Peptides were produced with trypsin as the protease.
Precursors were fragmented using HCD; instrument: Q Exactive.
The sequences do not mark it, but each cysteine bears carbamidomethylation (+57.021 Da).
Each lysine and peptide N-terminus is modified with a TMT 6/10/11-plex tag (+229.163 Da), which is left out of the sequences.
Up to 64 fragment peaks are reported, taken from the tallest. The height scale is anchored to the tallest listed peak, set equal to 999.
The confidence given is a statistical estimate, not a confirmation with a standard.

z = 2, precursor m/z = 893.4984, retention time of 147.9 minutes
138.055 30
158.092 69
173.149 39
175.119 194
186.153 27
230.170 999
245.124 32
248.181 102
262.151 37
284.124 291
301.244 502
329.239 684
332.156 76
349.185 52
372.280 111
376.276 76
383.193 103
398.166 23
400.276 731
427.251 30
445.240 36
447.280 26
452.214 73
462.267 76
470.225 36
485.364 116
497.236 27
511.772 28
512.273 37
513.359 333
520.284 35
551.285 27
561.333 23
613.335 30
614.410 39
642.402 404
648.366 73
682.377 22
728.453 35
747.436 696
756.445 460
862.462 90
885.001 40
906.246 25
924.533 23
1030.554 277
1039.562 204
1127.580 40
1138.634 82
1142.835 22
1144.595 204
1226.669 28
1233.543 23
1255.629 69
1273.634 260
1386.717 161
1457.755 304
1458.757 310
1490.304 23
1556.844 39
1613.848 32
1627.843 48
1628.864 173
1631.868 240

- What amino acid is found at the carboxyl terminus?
  Residue: arginine (R).

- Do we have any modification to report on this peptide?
  No reportable modification.

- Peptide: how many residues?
  Length: 15 residues.

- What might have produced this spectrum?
  VAIENPADVSVISSR
P(correct): 0.99

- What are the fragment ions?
  175.119 y1
262.151 y2
349.185 y3
462.267 y4
561.333 y5
648.366 y6
747.436 y7
862.462 y8
1030.554 y10
1144.595 y11
1273.634 y12
1386.717 y13
1457.755 y14
329.239 b1
400.276 b2
513.359 b3
642.402 b4
756.445 b5
924.533 b7
1039.562 b8
1138.634 b9
158.092 y1-NH3
245.124 y2-NH3
332.156 y3-NH3
445.240 y4-NH3
1255.629 y12-H2O
301.244 a1
372.280 a2
485.364 a3
614.410 a4
728.453 a5
284.124 PAD internal
383.193 PADV internal
398.166 NPAD internal
470.225 PADVS internal
230.170 whole tag
1458.757 y14 isotope

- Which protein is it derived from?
  Small ribosomal subunit protein uS2B (RPSA2, A0A8I5KQE6), residues 66 to 80 (shared; other genes: 1).

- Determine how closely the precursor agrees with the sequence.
  A theoretical m/z of 893.4990 puts the error at -0.7 ppm.

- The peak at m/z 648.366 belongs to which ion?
  Peak at m/z 648.366, assigned y6: the last 6 residues (SVISSR), charge 1+.

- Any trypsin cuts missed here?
  The peptide contains none.